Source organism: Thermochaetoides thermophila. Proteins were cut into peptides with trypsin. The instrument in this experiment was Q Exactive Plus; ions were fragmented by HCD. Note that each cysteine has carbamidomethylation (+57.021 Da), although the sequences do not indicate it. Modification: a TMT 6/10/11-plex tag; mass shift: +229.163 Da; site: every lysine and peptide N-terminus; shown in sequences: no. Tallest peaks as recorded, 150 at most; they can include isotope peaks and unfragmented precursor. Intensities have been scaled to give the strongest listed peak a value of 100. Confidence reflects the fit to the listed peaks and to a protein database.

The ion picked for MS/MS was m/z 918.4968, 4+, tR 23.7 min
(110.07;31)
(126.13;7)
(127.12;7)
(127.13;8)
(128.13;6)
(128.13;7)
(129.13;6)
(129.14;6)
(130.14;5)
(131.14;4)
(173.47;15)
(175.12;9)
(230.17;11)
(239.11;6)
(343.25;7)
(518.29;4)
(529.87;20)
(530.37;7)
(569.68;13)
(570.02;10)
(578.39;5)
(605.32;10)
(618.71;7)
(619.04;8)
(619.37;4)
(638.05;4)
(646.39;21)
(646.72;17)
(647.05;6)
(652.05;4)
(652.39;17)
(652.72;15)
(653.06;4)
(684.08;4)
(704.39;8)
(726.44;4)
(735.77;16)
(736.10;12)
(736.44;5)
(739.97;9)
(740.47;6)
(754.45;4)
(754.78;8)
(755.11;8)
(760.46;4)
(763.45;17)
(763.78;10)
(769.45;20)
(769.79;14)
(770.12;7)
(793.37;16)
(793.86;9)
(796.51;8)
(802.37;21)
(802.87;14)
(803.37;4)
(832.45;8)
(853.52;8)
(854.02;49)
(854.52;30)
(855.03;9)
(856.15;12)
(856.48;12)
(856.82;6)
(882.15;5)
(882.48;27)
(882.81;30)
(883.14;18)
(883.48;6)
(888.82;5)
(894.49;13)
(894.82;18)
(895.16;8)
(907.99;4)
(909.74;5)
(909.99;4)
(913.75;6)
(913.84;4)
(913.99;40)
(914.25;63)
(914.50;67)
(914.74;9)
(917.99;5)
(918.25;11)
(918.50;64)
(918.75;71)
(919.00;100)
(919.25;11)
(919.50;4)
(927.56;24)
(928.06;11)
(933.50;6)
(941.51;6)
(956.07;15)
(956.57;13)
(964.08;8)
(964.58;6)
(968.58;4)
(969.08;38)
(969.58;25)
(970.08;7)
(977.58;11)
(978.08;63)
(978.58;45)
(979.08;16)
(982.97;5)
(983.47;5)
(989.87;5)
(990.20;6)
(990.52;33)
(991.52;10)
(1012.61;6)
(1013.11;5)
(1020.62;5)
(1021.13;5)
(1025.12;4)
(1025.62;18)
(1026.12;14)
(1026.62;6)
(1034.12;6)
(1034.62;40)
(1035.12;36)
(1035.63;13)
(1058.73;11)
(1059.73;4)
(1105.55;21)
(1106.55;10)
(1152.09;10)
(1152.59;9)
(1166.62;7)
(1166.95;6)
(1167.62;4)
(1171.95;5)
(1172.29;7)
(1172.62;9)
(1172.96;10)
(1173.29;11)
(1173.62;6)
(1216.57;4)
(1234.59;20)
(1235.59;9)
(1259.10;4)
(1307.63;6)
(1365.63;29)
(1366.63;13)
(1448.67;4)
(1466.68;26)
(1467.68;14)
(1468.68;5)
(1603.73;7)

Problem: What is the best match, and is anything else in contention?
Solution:
1. NKKPPPEIDFTIHTMEDGTQVSTLER, 99%

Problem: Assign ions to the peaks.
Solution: 175.12 (y1); 518.29 (y4); 605.32 (y5); 704.39 (y6); 832.45 (y7); 933.50 (y8); 990.52 (y9); 1105.55 (y10); 1234.59 (y11); 1365.63 (y12); 1466.68 (y13); 1603.73 (y14); 802.37 (y14²⁺); 982.97 (y17²⁺); 1058.73 (b3); 529.87 (b3²⁺); 578.39 (b4²⁺); 739.97 (b7²⁺); 796.51 (b8²⁺); 854.02 (b9²⁺); 569.68 (b9³⁺); 927.56 (b10²⁺); 618.71 (b10³⁺); 978.08 (b11²⁺); 652.39 (b11³⁺); 1034.62 (b12²⁺); 735.77 (b13³⁺); 769.45 (b14³⁺); 856.15 (b16³⁺); 894.49 (b17³⁺); 989.87 (b20³⁺); 1216.57 (y11-H2O); 1448.67 (y13-H2O); 793.37 (y14-H2O²⁺); 969.08 (b11-H2O²⁺); 1025.62 (b12-H2O²⁺); 913.99 (p-H2O⁴⁺); 914.25 (p-NH3⁴⁺); 918.50 (p⁴⁺); 239.11 (int. HT); 110.07 (imm(H)); 230.17 (cleaved tag); 126.13 (tag reporter); 127.12 (tag reporter); 127.13 (tag reporter); 128.13 (tag reporter); 128.13 (tag reporter); 129.13 (tag reporter); 129.14 (tag reporter); 130.14 (tag reporter); 131.14 (tag reporter); 530.37 (b3²⁺ isotope); 570.02 (b9³⁺ isotope); 619.04 (b10³⁺ isotope); 652.72 (b11³⁺ isotope); 653.06 (b11³⁺ 2nd isotope); 736.10 (b13³⁺ isotope); 736.44 (b13³⁺ 2nd isotope); 740.47 (b7²⁺ isotope); 769.79 (b14³⁺ isotope); 770.12 (b14³⁺ 2nd isotope); 793.86 (y14-H2O²⁺ isotope); 802.87 (y14²⁺ isotope); 803.37 (y14²⁺ 2nd isotope); 854.52 (b9²⁺ isotope); 855.03 (b9²⁺ 2nd isotope); 856.48 (b16³⁺ isotope); 856.82 (b16³⁺ 2nd isotope); 894.82 (b17³⁺ isotope); 895.16 (b17³⁺ 2nd isotope); 914.50 (p-NH3⁴⁺ isotope); 914.74 (p-NH3⁴⁺ 2nd isotope); 918.75 (p⁴⁺ isotope); 919.00 (p⁴⁺ 2nd isotope); 919.25 (p⁴⁺ 3rd isotope); 928.06 (b10²⁺ isotope); 969.58 (b11-H2O²⁺ isotope); 970.08 (b11-H2O²⁺ 2nd isotope); 978.58 (b11²⁺ isotope); 979.08 (b11²⁺ 2nd isotope); 983.47 (y17²⁺ isotope); 990.20 (b20³⁺ isotope); 991.52 (y9 isotope); 1026.12 (b12-H2O²⁺ isotope); 1026.62 (b12-H2O²⁺ 2nd isotope); 1035.12 (b12²⁺ isotope); 1035.63 (b12²⁺ 2nd isotope); 1059.73 (b3 isotope); 1106.55 (y10 isotope); 1235.59 (y11 isotope); 1366.63 (y12 isotope); 1467.68 (y13 isotope); 1468.68 (y13 2nd isotope)

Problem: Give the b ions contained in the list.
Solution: b3, b4, b7, b8, b9, b10, b11, b12, b13, b14, b16, b17 and b20.

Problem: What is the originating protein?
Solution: Serine/threonine-protein phosphatase (CTHT_0067500, G0SGT5, Chaetomium thermophilum), residues 29 to 54.